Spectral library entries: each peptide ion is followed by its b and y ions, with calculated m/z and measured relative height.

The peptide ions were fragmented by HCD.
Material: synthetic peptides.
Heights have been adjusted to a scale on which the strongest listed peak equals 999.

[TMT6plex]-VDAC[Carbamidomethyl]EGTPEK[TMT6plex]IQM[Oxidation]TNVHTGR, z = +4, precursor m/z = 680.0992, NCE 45
444.266 <999> [b2]
515.303 <779> [b3]
675.333 <559> [b4]
861.397 <370> [b6]
804.376 <320> [b5]
470.247 <300> [y4]
333.188 <210> [y3]
329.239 <200> [b1]
683.358 <200> [y6]
784.406 <170> [y7]
175.119 <140> [y1]
569.315 <140> [y5]
232.140 <110> [y2]
962.445 <100> [b7]
235.627 <70> [y4++]
773.403 <60> [b10++]
829.945 <30> [y12++]
285.161 <20> [y5++]
878.472 <20> [y13++]
931.441 <20> [y8]
1188.540 <20> [b9]
342.183 <10> [y6++]
893.974 <10> [b12++]
1059.498 <10> [y9]

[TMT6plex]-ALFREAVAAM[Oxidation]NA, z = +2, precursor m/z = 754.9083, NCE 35
579.845 <999> [b9++]
544.327 <659> [b8++]
301.207 <425> [b1]
204.098 <361> [y2]
508.808 <319> [b7++]
414.291 <255> [b2]
653.363 <234> [b10++]
1158.683 <191> [b9]
459.274 <170> [b6++]
1087.646 <170> [b8]
351.133 <149> [y3]
561.360 <128> [b3]
1016.609 <128> [b7]
710.384 <106> [b11++]
917.541 <64> [b6]
422.170 <42> [y4]
717.461 <42> [b4]
846.503 <42> [b5]

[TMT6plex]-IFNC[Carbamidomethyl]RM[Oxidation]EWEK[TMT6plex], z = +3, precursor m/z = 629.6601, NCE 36
691.398 <999> [y3]
376.276 <928> [y1]
505.318 <892> [y2]
343.254 <678> [b1]
820.440 <571> [y4]
460.752 <535> [b5++]
604.366 <500> [b3]
490.323 <357> [b2]
764.396 <250> [b4]
598.791 <107> [b7++]
772.863 <107> [y9++]
346.202 <71> [y3++]
756.352 <71> [b9++]
534.270 <36> [b6++]
967.476 <36> [y5]

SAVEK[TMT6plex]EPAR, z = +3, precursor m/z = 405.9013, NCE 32
529.314 <999> [y7++]
479.780 <849> [y6++]
343.209 <440> [y3]
415.258 <380> [y5++]
175.119 <310> [y1]
159.076 <240> [b2]
472.251 <130> [y4]
564.832 <120> [y8++]
258.145 <40> [b3]
246.156 <30> [y2]
172.108 <20> [y3++]

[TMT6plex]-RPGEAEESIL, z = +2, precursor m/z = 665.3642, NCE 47
435.238 <999> [b6++]
499.759 <819> [b7++]
386.271 <669> [b1]
869.468 <310> [b6]
669.388 <260> [b4]
998.510 <260> [b7]
370.716 <220> [b5++]
543.275 <210> [b8++]
132.102 <190> [y1]
740.425 <110> [b5]
245.186 <90> [y2]
1085.542 <70> [b8]
540.346 <60> [b3]

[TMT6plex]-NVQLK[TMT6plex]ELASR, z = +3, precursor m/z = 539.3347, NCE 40
585.866 <999> [b6++]
175.119 <729> [y1]
344.213 <539> [b1]
571.340 <480> [b3]
721.443 <470> [b9++]
521.345 <460> [b5++]
446.272 <420> [y4]
642.408 <410> [b7++]
443.282 <350> [b2]
677.927 <280> [b8++]
636.896 <260> [y9++]
684.424 <200> [b4]
587.361 <170> [y8++]
575.315 <150> [y5]
333.188 <120> [y3]
523.332 <120> [y7++]
262.151 <110> [y2]
466.790 <80> [y6++]
932.573 <70> [y6]
1045.657 <70> [y7]
1173.715 <60> [y8]
1272.784 <20> [y9]
288.161 <10> [y5++]
1170.725 <10> [b6]

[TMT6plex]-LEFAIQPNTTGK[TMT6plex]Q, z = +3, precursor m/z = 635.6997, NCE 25
487.777 <999> [y7++]
931.545 <759> [b6]
690.402 <699> [b4]
974.547 <480> [y7]
803.486 <400> [b5]
561.356 <270> [y3]
662.403 <220> [y4]
763.451 <130> [y5]
147.076 <70> [y1]
504.334 <70> [y2]
619.365 <70> [b3]
331.705 <50> [y4++]
551.806 <40> [y8++]
877.494 <40> [y6]
472.297 <30> [b2]
880.011 <30> [b12++]
382.229 <20> [y5++]
1142.641 <20> [b8]
343.254 <10> [b1]

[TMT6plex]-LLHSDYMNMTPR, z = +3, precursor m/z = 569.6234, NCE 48
456.338 <999> [b2]
343.254 <849> [b1]
398.232 <360> [b5++]
297.202 <190> [b3++]
175.119 <140> [y1]
272.172 <130> [y2]
618.303 <100> [y5]
340.718 <80> [b4++]
593.397 <60> [b3]
504.260 <50> [y4]
749.343 <50> [y6]
795.456 <50> [b5]
373.219 <40> [y3]
912.407 <40> [y7]
479.763 <30> [b6++]
680.429 <20> [b4]

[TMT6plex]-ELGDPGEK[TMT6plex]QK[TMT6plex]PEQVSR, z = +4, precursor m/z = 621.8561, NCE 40
644.345 <999> [b4]
614.360 <939> [y12+++]
715.373 <190> [y6]
175.119 <150> [y1]
359.213 <150> [b1]
921.036 <80> [y12++]
529.318 <70> [b3]
472.297 <60> [b2]
489.278 <60> [y4]
519.987 <50> [y9+++]
590.684 <50> [b10+++]
770.768 <50> [b15+++]
708.735 <40> [b13+++]
709.404 <40> [y15+++]
262.151 <30> [y2]
582.009 <30> [y11+++]
666.049 <30> [b12+++]
361.219 <20> [y3]
536.819 <20> [y7++]
600.849 <20> [y8++]
618.321 <20> [y5]
642.864 <20> [b8++]
706.893 <20> [b9++]
798.419 <20> [b6]
872.510 <20> [y11++]
927.462 <20> [b7]
1072.631 <20> [y7]
563.002 <10> [y10+++]
671.709 <10> [y14+++]
741.758 <10> [b14+++]
779.477 <10> [y9++]
1007.060 <10> [y14++]
1063.602 <10> [y15++]
1200.690 <10> [y8]